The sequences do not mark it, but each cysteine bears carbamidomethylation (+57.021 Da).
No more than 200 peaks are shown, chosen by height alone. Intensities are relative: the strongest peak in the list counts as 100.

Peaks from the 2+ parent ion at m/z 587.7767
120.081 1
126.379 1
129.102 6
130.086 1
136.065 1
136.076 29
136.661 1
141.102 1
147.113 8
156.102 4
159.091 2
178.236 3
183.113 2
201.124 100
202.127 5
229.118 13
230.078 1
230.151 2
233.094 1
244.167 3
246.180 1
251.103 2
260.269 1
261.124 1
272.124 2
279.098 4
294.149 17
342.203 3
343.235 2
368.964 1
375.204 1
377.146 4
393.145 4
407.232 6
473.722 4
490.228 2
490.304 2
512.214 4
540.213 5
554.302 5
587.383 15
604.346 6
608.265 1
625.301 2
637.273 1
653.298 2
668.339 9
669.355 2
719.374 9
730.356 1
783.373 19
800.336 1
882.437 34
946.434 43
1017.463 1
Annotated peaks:
mz,ion
147.113,y1 +K
294.149,y2 +M[Oxidation]
407.232,y3 +I
554.302,y4 +F
668.339,y5 +N
783.373,y6 +D
946.434,y7 +Y
473.722,y7++
229.118,b2 +DI
129.102,y1-H2O
130.086,y1-NH3
230.151,y2-CH4SO
343.235,y3-CH4SO
490.304,y4-CH4SO
604.346,y5-CH4SO
719.374,y6-CH4SO
882.437,y7-CH4SO
201.124,a2
230.078,internal DN
251.103,internal YD-CO
279.098,internal YD
375.204,internal NFI
377.146,internal DNF
490.228,internal DNFI
540.213,internal YDNF
120.081,imm. F
136.076,imm. Y
202.127,a2 isotope
Putative peptide: DIYDNFIM[Oxidation]K
P(correct): 99%
Molecular formula: C53H79N11O17S
Mass error: +1.1 ppm
Share of listed intensity explained: 84%
Measured neutral mass: 1173.539 Da
Order taken from the database: D1-I2

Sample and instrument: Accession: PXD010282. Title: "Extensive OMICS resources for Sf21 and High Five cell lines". The study's record names Spodoptera frugiperda and Trichoplusia ni. Conditions of this sample: strain: High Five; material: cells; extract: tryptic peptides, high pH reversed-phase prefractionated; method: MaxQuant Andromeda peak list, HCD FTMS. The digest was prepared with trypsin. Peaks come from MaxQuant's processed lists, in which most multiply charged fragments are given as 1+.